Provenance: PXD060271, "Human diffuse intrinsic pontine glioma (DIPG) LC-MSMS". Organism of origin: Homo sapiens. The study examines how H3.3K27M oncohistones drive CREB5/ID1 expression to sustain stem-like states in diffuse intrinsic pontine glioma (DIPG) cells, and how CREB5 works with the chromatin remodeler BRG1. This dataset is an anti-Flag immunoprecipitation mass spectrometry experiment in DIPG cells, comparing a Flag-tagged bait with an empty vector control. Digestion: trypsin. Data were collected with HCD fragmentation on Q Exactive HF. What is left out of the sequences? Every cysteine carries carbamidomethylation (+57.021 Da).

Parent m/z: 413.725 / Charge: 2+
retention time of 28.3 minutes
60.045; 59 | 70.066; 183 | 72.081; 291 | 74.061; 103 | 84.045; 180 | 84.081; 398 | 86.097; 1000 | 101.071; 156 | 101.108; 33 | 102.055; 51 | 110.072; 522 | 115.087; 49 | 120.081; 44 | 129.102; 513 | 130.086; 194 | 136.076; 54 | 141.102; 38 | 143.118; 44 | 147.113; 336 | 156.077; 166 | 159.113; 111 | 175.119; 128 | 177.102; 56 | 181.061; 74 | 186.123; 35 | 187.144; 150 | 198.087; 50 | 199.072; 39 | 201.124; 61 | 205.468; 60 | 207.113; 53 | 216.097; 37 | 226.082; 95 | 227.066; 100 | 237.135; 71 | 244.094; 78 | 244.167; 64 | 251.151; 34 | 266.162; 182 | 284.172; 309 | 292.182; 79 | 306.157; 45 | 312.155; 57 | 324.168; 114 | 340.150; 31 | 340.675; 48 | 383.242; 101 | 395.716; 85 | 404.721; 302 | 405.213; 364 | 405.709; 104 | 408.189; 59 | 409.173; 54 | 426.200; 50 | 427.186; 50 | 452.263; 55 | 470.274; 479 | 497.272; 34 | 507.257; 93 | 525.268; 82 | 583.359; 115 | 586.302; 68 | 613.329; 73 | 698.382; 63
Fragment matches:
147.113	y1
284.172	y2
383.242	y3
470.274	y4
583.359	y5
292.182	y5++
698.382	y6
244.094	b2
340.675	b6++
129.102	y1-H2O
130.086	y1-NH3
266.162	y2-H2O
452.263	y4-H2O
226.082	b2-H2O
227.066	b2-NH3
340.150	b3-NH3
426.200	b4-H2O
427.186	b4-NH3
525.268	b5-H2O
101.071	a1
216.097	a2
404.721	precursor-H2O++
405.213	precursor-NH3++
201.124	internal IS
237.135	internal VH
306.157	internal SVH-H2O
324.168	internal SVH
60.045	immonium S
72.081	immonium V
84.045	immonium Q-NH3
84.081	immonium K-NH3
86.097	immonium L/I
101.108	immonium K
110.072	immonium H
Possible sequences:
* QDISVHK [99%]
Calculated monoisotopic mass: 825.4345 Da
Share of listed intensity explained: 75%
Protein match: U3 small nucleolar ribonucleoprotein protein MPP10 (MPHOSPH10, O00566)
Position in protein: 672-678
Organism: Homo sapiens
Precursor neutral mass: 825.435 Da
Order not fixed by the main ion series: none